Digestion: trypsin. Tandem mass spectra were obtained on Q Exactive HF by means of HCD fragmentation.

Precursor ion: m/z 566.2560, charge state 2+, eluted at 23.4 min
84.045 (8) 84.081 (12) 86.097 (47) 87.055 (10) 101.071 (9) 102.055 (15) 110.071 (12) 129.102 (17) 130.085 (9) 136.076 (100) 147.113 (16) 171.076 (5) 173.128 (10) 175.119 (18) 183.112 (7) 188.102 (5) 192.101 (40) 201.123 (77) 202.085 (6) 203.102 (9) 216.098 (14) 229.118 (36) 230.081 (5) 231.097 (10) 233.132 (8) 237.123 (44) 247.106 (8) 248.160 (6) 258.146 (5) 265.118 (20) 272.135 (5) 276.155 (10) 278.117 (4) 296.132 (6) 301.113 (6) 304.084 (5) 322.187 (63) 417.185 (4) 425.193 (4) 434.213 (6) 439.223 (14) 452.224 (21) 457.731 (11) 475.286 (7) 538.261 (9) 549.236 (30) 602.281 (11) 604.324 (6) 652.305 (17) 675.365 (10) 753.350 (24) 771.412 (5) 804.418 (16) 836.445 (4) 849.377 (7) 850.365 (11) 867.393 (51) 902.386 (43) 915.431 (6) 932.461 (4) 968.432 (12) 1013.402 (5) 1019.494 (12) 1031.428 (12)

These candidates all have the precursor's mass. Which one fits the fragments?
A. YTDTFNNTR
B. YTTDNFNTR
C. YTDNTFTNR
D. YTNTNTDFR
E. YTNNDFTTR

D = YTNTNTDFR. Matching the b and y ions to the spectrum gives 4 for A, 4 for B, 4 for C, 8 for D and 5 for E.

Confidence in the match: 99%
Peak labels:
136.08 Imm-Y
322.19 y2
867.39 y7
237.12 a2
753.35 y6
265.12 b2
175.12 y1
652.31 y5
968.43 y8
850.37 y7-NH3
87.06 Imm-N
538.26 y4
247.11 b2-H2O
849.38 y7-H2O
425.19 y7-H2O(2+)